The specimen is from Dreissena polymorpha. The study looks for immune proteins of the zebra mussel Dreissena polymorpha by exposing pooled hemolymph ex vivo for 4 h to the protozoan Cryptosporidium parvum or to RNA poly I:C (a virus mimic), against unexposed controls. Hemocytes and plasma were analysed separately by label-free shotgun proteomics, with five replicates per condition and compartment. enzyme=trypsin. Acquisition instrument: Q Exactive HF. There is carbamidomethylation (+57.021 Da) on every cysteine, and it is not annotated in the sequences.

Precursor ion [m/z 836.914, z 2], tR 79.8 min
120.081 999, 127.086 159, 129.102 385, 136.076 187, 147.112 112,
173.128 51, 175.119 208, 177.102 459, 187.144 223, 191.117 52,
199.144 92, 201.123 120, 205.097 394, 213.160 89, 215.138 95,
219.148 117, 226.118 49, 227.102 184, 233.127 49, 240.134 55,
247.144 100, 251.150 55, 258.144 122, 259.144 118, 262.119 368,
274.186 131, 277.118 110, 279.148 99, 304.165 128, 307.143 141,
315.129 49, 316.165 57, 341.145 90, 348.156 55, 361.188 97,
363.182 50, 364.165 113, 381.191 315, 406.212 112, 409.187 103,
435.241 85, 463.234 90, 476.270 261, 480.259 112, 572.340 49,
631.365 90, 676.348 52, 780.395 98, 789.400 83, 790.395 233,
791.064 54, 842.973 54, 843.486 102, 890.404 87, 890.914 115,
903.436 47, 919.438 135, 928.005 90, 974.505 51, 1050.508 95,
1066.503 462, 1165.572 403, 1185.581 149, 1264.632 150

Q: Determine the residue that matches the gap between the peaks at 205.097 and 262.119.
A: Subtraction gives 57.022, which matches the residue mass of glycine (G) (57.021).

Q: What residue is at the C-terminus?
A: Residue: lysine (K).

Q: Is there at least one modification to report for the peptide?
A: No, none to report.

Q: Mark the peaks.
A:
147.112: y1+ +K
476.270: y4+ +SLE
676.348: y6+ +AE
790.395: y7+ +N
919.438: y8+ +E
1066.503: y9+ +F
1165.572: y10+ +V
1264.632: y11+ +V
205.097: b2+ +GF
262.119: b3+ +G
409.187: b4+ +F
129.102: y1-H2O+
258.144: y2-H2O+
1050.508: b10-H2O+
177.102: a2+
381.191: a4+
173.128: internal SL-CO
199.144: internal VV
201.123: internal SL
219.148: internal FV-CO
247.144: internal FV
277.118: internal FE
304.165: internal GFV
315.129: internal ENA
120.081: immonium F

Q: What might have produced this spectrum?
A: GFGFVVFENAESLEK
Estimated confidence: near certain, 99%

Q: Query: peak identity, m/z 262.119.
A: Ion b3+ is the peak at m/z 262.119: the first 3 residues (GFG), charge 1+.